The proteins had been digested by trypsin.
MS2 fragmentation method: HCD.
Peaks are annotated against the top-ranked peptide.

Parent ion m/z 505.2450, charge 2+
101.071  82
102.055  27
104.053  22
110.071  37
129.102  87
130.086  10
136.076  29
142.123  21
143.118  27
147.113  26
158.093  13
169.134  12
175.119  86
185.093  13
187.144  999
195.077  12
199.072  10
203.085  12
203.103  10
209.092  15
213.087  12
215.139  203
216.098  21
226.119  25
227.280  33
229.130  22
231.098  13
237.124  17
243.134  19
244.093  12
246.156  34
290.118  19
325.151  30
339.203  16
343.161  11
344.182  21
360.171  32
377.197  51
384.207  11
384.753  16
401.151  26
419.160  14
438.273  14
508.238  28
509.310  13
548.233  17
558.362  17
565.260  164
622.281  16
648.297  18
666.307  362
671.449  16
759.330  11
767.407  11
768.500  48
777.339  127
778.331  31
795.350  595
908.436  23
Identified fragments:
ion	m/z
imm E	102.055
imm M	104.053
y1-NH3	158.093
y1	175.119
a2	187.144
int. MA	203.085
int. ET-CO	203.103
int. ET-H2O	213.087
b2	215.139
y2-NH3	229.130
int. ET	231.098
int. LE	243.134
y2	246.156
int. TGM	290.118
b3	344.182
y3-NH3	360.171
y3	377.197
int. ETGM	419.160
y4	508.238
y5-NH3	548.233
y5	565.260
y6-H2O	648.297
y6	666.307
y7-H2O	777.339
y7-NH3	778.331
y7	795.350
y8	908.436
Hits:
1. TLETGMMAR (99%)
Mods: none
Theoretical neutral mass: 1008.4732 Da
Mass error: +2.2 ppm
Neutral mass: 1008.475 Da